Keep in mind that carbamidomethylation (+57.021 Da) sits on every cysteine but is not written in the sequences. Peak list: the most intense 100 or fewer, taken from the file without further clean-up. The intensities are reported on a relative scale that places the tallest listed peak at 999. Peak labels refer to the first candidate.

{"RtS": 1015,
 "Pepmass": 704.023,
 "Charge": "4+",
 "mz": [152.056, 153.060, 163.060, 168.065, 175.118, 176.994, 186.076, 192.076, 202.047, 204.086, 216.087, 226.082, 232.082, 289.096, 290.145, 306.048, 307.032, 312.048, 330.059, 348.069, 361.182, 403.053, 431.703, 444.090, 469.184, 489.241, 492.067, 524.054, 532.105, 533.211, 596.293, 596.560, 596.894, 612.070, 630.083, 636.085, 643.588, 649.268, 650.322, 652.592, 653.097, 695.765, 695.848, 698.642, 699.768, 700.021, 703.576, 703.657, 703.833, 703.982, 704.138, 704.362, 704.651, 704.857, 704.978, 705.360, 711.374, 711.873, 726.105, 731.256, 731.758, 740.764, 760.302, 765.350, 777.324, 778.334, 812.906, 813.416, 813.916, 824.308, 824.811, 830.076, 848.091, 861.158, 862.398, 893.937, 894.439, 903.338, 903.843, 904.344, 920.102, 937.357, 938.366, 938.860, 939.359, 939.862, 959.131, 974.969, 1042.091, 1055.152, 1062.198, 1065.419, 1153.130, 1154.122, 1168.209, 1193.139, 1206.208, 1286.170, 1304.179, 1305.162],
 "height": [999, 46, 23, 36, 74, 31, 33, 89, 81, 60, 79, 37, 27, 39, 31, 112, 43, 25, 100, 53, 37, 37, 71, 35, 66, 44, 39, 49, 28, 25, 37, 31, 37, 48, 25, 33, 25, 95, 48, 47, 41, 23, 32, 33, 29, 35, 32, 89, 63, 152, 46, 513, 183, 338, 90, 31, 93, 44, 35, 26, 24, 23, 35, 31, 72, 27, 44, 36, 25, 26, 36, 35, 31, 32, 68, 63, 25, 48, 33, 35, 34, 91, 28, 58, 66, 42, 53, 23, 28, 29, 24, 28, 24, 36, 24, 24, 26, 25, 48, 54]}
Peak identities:
y1 175.118
y2 290.145
y3 361.182
y7 2+ 469.184
y4 489.241
y9 2+ 533.211
y5 649.268
precursor-NH3 4+ 699.768
precursor-NH3 4+ iso1 700.021
b12-H2O 2+ 731.256
b12-H2O 2+ iso1 731.758
y6-NH3 760.302
y6 777.324
y6 iso1 778.334
b14 2+ 824.308
b14 2+ iso1 824.811
b16 2+ 903.338
b16 2+ iso1 903.843
b16 2+ iso2 904.344
y7 937.357
y7 iso1 938.366
b17 2+ 938.860
b17 2+ iso1 939.359
b17 2+ iso2 939.862
y9 1065.419
Best match: ESCPCHPHGQCEPATGACQCQADR (strong)
PTMs: only the fixed ones | Formula: C107H165N39O41S5 | Bond coverage: 10 of 23 | Neutral mass: 2812.063 Da

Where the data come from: Protease used: trypsin. The fragments were produced by HCD.